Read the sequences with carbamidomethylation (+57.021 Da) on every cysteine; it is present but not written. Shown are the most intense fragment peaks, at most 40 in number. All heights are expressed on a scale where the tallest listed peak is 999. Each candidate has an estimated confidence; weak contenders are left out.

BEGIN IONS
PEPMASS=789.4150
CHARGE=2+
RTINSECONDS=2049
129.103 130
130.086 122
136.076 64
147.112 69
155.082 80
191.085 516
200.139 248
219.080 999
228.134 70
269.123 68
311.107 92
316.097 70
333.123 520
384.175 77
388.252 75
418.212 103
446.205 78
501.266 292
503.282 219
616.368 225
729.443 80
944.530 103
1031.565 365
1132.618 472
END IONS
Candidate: M[Oxidation]ANITSSQILDQLK - 0.99
Modified residues: oxidation on M1
Molecular formula: C66H116N18O24S
Monoisotopic mass: 1576.8131 Da
Precursor mass error: +1.5 ppm
Protein: Ubiquitin-associated protein 2 (UBAP2, Q5T6F2)
Species: Homo sapiens
Identified fragments: 129.103 y1-H2O; 130.086 y1-NH3; 147.112 y1; 155.082 b2-CH4SO; 191.085 a2; 200.139 internal NI-CO; 219.080 b2; 228.134 internal NI; 269.123 b3-CH4SO; 316.097 b3-NH3; 333.123 b3; 388.252 y3; 418.212 a4; 446.205 b4; 503.282 y4; 616.368 y5; 729.443 y6; 944.530 y8; 1031.565 y9; 1132.618 y10

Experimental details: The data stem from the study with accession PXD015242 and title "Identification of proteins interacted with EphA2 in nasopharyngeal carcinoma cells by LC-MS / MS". In terms of species, the sample is from Homo sapiens. The sample: strain: 5-8F nasopharyngeal carcinoma cell line; material: cell lysate; health: nasopharyngeal carcinoma; extract: anti-EphA2 co-immunoprecipitate, SDS-PAGE in-gel tryptic digest. Proteins were cut into peptides with trypsin. Which instrument and fragmentation? Q Exactive and HCD.